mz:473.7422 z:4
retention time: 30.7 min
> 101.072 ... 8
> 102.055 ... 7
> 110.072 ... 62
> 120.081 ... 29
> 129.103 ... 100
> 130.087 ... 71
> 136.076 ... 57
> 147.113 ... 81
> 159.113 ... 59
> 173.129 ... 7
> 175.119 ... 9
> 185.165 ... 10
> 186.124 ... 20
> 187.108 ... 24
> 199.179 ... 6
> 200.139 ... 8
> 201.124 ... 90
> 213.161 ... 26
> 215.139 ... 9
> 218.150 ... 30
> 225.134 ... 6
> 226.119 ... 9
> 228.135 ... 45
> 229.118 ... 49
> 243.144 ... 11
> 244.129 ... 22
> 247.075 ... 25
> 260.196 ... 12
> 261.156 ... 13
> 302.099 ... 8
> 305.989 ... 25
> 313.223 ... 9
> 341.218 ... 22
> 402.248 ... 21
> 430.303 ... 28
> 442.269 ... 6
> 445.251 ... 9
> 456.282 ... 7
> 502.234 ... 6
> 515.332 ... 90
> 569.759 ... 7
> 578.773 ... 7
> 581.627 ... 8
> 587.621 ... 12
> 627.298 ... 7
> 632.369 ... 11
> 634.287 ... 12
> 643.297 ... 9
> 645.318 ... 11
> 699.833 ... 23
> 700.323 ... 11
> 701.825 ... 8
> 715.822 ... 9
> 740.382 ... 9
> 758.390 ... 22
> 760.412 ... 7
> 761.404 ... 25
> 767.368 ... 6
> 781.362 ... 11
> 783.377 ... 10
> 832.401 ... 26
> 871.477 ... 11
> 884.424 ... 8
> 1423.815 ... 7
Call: IEH[+57.0215]HAILHTC[+57.0215]EYLAK, 0.30; else IEHH[+57.0215]AILHTC[+57.0215]EYLAK, 0.30; else [+57.0215]-IEHHAILHTC[+57.0215]EYLAK, 0.10
These differ only in where the modification sits.
Precursor neutral mass: 1890.940 Da
Peak annotations under the best match: {"147.113": "y1", "218.150": "y2", "783.377": "y6", "884.424": "y7", "645.318": "b5", "758.390": "b6", "871.477": "b7", "699.833": "b11(2+)", "781.362": "b12(2+)", "129.103": "y1-18", "130.087": "y1-17", "200.139": "y2-18", "201.124": "y2-17", "313.223": "y3-18", "502.234": "y8-18(2+)", "627.298": "b5-18", "740.382": "b6-18", "215.139": "a2", "102.055": "immonium E", "110.072": "immonium H", "136.076": "immonium Y"}

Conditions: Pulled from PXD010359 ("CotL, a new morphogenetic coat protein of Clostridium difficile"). Sample species: Clostridioides difficile 630. Sample details: strain: 630; material: spores; extract: total spore proteins, urea 8 M. Proteins were proteolysed with trypsin. The measurements used Q Exactive HF as the mass spectrometer and HCD for fragmentation.